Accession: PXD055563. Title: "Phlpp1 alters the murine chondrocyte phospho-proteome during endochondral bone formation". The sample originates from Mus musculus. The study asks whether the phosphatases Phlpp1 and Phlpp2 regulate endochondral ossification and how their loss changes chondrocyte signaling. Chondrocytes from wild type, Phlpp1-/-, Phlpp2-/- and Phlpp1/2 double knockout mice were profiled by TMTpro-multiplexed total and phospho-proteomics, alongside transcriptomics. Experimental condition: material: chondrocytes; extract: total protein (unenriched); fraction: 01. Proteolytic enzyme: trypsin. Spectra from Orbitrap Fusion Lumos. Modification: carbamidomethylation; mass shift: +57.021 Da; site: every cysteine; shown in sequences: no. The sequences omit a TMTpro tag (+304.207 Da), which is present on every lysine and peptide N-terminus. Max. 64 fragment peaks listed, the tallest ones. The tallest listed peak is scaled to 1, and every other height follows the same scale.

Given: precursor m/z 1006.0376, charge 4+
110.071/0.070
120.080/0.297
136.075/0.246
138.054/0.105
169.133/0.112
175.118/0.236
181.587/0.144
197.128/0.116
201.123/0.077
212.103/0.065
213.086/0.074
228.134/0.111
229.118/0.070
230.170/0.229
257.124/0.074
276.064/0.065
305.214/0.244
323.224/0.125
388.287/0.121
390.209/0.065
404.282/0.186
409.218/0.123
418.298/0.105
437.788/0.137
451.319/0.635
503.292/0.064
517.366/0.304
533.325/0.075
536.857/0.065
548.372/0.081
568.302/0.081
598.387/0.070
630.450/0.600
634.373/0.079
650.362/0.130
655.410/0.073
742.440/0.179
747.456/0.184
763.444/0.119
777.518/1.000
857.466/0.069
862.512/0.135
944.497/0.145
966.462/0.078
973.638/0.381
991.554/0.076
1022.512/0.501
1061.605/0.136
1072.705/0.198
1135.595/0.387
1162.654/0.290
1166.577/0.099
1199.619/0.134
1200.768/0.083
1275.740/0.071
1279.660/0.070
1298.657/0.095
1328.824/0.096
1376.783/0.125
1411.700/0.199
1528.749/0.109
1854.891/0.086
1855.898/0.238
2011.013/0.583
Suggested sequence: VLIFPVVQQFTEAFVQALQM[+15.9949]PDGPTSDSGFK (99%)
Theoretical neutral mass: 4020.1204 Da | Error: +0.2 ppm | Explained intensity: 48% | Bond coverage: 16 of 30 | Neutral mass: 4020.121 Da
Fragment matches: 777.518 -> b4; 451.319 -> y1; 630.450 -> b3; 973.638 -> b6; 517.366 -> b2; 120.080 -> imm F; 305.214 -> tag ion; 1411.700 -> y11; 1072.705 -> b7; 404.282 -> b1; 742.440 -> y4; 944.497 -> y6; 1199.619 -> y9; 197.128 -> internal PV; 169.133 -> internal PV-CO; 228.134 -> internal VQ; 1328.824 -> b9; 1200.768 -> b8; 257.124 -> internal QQ; 213.086 -> internal PD; 655.410 -> y3; 598.387 -> y2; 857.466 -> y5
Probable co-eluting peptide: LDTLCDLYETLTITQAVIFINTR/3 at m/z 1006.54, with 175.118 -> y1; 390.209 -> y3; 503.292 -> y4; 533.325 -> b2; 634.373 -> b3; 650.362 -> y5; 747.456 -> b4; 763.444 -> y6; 862.512 -> y7; 1022.512 -> b6; 1061.605 -> y9; 1135.595 -> b7; 1162.654 -> y10; 1275.740 -> y11; 1298.657 -> b8; 1376.783 -> y12; 1528.749 -> b10